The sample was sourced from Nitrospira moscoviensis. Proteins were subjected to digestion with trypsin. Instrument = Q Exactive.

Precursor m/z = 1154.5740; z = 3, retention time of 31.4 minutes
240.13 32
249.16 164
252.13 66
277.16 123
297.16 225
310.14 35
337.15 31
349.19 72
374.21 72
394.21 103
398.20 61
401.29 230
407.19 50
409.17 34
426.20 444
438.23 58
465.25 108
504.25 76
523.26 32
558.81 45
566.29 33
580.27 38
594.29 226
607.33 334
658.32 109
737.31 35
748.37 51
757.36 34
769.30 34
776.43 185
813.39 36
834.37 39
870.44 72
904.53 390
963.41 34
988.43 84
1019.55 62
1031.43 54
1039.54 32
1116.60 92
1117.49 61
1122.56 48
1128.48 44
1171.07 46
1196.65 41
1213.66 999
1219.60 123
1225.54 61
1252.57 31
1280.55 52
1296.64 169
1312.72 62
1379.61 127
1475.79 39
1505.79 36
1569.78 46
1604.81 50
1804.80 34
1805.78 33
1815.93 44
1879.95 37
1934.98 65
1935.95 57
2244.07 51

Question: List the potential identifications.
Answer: YLPAPQAEPGPPPPDSQDEYVPPDKPYDLLR
Estimated confidence: 0.99
Alternatives: none

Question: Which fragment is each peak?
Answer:
m/z 249.16: a2
m/z 252.13: PGP internal
m/z 277.16: b2
m/z 297.16: APQ internal
m/z 310.14: PPD internal
m/z 349.19: PGPP internal
m/z 374.21: b3
m/z 394.21: PAPQ internal
m/z 401.29: y3
m/z 407.19: PPPD internal
m/z 426.20: PQAE internal
m/z 438.23: PPDK internal
m/z 465.25: PAPQA internal
m/z 504.25: DKPY internal
m/z 523.26: PQAEP internal
m/z 558.81: y9++
m/z 580.27: PQAEPG internal
m/z 594.29: PAPQAE internal
m/z 607.33: y10++
m/z 776.43: y6
m/z 870.44: b8
m/z 904.53: y7
m/z 1019.55: y8
m/z 1116.60: y9
m/z 1122.56: y19++
m/z 1171.07: y20++
m/z 1196.65: y10-NH3
m/z 1213.66: y10
m/z 1219.60: y21++
m/z 1296.64: y23++
m/z 1312.72: y11
m/z 1475.79: y12
m/z 2244.07: y19